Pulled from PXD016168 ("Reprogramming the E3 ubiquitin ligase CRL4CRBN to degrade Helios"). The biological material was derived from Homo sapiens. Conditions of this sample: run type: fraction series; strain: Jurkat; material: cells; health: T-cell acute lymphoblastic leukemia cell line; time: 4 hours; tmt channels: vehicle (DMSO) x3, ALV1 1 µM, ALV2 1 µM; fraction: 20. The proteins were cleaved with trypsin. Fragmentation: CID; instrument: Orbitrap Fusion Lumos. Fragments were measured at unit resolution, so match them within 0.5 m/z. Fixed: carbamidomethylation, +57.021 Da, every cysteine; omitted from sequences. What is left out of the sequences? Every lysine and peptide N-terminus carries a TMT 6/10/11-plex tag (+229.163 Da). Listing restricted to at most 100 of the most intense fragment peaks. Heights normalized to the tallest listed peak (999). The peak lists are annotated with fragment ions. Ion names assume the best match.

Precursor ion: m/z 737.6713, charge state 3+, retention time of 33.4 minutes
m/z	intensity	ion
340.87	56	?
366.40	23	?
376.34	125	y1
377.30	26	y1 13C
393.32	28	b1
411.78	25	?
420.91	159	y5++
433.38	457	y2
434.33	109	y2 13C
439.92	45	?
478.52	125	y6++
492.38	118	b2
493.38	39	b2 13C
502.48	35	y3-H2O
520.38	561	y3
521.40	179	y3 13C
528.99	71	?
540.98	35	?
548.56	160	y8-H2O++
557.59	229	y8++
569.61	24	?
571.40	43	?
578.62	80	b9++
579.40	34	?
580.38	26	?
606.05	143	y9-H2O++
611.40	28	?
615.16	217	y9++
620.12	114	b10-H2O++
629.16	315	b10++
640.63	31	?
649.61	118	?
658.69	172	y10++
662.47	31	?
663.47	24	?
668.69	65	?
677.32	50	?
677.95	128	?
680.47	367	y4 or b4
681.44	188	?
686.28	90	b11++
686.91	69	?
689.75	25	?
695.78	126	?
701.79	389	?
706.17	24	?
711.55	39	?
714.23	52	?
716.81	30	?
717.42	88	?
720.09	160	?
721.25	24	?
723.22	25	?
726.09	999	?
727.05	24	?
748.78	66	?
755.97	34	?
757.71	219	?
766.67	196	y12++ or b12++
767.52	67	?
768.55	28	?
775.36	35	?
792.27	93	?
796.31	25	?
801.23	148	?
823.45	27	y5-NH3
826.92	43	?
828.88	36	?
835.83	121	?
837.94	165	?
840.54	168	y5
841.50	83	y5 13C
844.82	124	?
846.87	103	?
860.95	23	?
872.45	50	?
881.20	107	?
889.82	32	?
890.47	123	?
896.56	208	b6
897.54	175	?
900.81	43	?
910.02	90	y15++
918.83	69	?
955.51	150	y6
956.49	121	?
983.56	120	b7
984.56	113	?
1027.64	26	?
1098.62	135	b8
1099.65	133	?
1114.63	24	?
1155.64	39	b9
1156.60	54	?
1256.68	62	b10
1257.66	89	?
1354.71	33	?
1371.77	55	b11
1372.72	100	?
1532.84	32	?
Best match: YVSTSESDGTDCCSGK - almost certain
PTMs: only the fixed ones; Monoisotopic mass: 2209.9873 Da; Share of listed intensity explained: 47%; Cleavages seen: 11 of 15; Protein match: cGMP-inhibited 3',5'-cyclic phosphodiesterase 3B (PDE3B, Q13370); Residues: 586-601; Species: Homo sapiens